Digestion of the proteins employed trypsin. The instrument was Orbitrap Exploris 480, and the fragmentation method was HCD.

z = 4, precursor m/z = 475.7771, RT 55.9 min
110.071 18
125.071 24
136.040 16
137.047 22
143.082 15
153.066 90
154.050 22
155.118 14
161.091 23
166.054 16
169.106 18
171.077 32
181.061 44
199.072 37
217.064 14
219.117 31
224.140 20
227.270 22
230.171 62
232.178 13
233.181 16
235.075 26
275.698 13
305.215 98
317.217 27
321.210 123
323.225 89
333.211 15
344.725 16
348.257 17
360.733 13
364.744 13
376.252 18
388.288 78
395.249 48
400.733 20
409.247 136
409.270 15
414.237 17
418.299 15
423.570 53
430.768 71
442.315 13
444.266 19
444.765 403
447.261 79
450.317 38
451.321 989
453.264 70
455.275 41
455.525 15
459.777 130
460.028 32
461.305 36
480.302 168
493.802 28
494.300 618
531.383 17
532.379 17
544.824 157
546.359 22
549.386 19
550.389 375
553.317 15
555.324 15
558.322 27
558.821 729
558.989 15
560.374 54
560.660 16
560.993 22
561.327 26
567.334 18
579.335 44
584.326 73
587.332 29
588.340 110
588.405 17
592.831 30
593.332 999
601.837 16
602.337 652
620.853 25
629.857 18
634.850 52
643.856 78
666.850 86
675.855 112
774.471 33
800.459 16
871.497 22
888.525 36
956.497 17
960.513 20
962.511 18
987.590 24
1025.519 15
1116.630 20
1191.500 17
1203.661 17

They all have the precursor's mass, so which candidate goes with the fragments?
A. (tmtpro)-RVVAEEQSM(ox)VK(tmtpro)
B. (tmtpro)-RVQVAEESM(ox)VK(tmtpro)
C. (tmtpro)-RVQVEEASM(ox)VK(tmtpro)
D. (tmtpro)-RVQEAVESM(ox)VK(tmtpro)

Result: D, (tmtpro)-RVQEAVESM(ox)VK(tmtpro). Count the b and y ions that match: 9 for A, 12 for B, 10 for C and 14 for D.

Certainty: firm
Ion assignments: 451.321: y1 +K(tmtpro), 550.389: y2 +V, 275.698: y2 2+, 344.725: b3 2+ +(tmtpro)-RVQ, 409.247: b4 2+ +E, 888.525: b5 +A, 444.765: b5 2+, 987.590: b6 +V, 494.300: b6 2+, 1116.630: b7 +E, 558.821: b7 2+, 1203.661: b8 +S, 602.337: b8 2+, 675.855: b9 2+ +M(ox), 532.379: y2-H2O, 800.459: b4-NH3, 400.733: b4-NH3 2+, 871.497: b5-NH3, 593.332: b8-H2O 2+, 666.850: b9-H2O 2+, 459.777: precursor-CH4SO 4+, 217.064: internal SM(ox)-H2O, 235.075: internal SM(ox), 305.215: whole tag, 460.028: precursor-CH4SO 4+ isotope